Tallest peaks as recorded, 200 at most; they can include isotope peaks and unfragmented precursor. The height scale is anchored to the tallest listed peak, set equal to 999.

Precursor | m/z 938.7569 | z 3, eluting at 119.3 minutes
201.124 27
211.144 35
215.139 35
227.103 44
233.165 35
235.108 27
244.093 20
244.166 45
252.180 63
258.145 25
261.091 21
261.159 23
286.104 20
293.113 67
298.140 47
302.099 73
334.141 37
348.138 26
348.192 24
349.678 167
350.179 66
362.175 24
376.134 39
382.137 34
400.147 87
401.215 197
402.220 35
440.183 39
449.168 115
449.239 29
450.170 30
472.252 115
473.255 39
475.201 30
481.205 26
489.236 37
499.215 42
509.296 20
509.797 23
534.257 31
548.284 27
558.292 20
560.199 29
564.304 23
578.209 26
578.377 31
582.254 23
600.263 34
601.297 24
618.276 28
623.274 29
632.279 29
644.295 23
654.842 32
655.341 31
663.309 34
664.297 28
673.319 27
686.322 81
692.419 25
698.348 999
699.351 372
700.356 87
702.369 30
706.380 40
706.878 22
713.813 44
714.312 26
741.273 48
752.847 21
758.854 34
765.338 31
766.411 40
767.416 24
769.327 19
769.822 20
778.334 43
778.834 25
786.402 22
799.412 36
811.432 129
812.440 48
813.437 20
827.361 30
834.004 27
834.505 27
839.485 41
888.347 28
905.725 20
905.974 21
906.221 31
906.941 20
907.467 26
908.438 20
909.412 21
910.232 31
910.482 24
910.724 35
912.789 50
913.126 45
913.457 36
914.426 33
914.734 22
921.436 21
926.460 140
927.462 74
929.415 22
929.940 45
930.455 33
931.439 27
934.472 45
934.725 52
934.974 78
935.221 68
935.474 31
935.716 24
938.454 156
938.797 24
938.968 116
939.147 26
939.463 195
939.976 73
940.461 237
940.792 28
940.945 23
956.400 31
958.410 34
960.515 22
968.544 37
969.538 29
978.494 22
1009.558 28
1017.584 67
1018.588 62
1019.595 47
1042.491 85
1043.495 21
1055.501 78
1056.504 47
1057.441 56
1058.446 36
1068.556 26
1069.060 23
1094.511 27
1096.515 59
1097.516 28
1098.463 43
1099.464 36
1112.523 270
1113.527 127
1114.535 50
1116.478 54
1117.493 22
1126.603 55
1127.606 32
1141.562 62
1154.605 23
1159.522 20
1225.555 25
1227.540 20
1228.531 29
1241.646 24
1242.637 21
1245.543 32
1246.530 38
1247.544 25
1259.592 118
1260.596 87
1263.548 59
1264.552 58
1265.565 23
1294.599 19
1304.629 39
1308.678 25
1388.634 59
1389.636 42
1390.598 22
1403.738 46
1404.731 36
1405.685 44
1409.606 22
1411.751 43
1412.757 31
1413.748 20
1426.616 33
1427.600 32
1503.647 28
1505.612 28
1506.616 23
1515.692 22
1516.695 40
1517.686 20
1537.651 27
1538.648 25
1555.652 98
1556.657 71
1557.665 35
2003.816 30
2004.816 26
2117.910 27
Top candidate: (+42.01)-ENNVTKDDGTFYEFGEDIPEAPER
Match confidence: more likely than not, 75%
Alternative assignments: something unlisted - less likely, 25%
Precursor neutral mass: 2813.249 Da
Fragment matches:
VT internal: 201.124
IP internal: 211.144
PE internal: 227.103
b2: 286.104
YE internal: 293.113
PEA internal: 298.140
GED internal: 302.099
EFG internal: 334.141
y6 2+: 349.678
y6 2+ iso1: 350.179
b3-H2O: 382.137
b3: 400.147
y3: 401.215
y3 iso1: 402.220
FYE internal: 440.183
FGED internal: 449.168
FGED internal iso1: 450.170
y4: 472.252
y4 iso1: 473.255
b4-H2O: 481.205
b4: 499.215
b5-H2O: 582.254
b5: 600.263
y5: 601.297
b11-H2O 2+: 623.274
b11 2+: 632.279
y6: 698.348
y6 iso1: 699.351
y6 iso2: 700.356
b12 2+: 713.813
b12 2+ iso1: 714.312
b13-H2O 2+: 769.327
b13-NH3 2+: 769.822
b13 2+: 778.334
b13 2+ iso1: 778.834
y7: 811.432
y7 iso1: 812.440
y7 iso2: 813.437
y8: 926.460
y8 iso1: 927.462
b8: 958.410
y9: 1055.501
y9 iso1: 1056.504
y10-H2O: 1094.511
b10-H2O: 1098.463
b10-H2O iso1: 1099.464
y10: 1112.523
y10 iso1: 1113.527
y10 iso2: 1114.535
b10: 1116.478
b11-H2O: 1245.543
b11-NH3: 1246.530
b11-NH3 iso1: 1247.544
y11: 1259.592
y11 iso1: 1260.596
b11: 1263.548
b11 iso1: 1264.552
b11 iso2: 1265.565
y12: 1388.634
y12 iso1: 1389.636
b12: 1426.616
b13-H2O: 1537.651
b13-H2O iso1: 1538.648
b13: 1555.652
b13 iso1: 1556.657
b13 iso2: 1557.665
b17: 2003.816
b17 iso1: 2004.816

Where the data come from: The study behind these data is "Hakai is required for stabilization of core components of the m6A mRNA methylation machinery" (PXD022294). The biological source of the sample is Drosophila melanogaster. The sample: strain: S2R+; material: cells; silac mix: Hakai knockdown (heavy) vs lacZ control knockdown (light), forward. Proteolysis: trypsin. MS2 spectra: HCD, acquired on Q Exactive Plus.